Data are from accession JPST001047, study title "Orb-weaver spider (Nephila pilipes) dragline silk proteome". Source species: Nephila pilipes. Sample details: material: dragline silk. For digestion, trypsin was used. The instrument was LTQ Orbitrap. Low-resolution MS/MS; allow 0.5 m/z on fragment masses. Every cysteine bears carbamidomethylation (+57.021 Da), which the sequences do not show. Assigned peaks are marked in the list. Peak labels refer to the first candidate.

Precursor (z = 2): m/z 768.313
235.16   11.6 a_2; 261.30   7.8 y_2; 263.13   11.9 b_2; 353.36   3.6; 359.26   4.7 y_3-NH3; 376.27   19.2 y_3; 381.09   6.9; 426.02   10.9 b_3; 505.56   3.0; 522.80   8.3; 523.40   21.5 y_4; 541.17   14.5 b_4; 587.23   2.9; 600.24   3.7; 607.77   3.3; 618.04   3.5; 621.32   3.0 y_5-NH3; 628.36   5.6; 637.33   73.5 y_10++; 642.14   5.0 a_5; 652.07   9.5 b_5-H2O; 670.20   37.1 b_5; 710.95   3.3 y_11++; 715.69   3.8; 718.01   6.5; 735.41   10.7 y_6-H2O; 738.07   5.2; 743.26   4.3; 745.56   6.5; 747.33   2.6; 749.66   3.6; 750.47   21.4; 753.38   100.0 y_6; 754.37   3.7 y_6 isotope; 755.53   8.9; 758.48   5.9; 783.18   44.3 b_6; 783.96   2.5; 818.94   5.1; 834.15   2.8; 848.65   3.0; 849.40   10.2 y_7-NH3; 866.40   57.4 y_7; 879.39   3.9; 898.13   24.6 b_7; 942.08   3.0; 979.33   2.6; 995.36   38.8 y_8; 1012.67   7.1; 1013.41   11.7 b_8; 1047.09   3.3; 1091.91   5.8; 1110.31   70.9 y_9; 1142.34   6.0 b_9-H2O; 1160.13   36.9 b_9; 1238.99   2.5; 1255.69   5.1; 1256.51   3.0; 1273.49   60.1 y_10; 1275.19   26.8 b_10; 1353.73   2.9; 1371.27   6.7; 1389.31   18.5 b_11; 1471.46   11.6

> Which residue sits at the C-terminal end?
Lysine, symbol K.

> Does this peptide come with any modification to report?
No.

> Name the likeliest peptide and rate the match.
DFYDEIDDFDNK 0.99

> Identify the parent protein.
SCP domain-containing protein (NPIL_532201, A0A8X6QFI5), residues 88 to 99.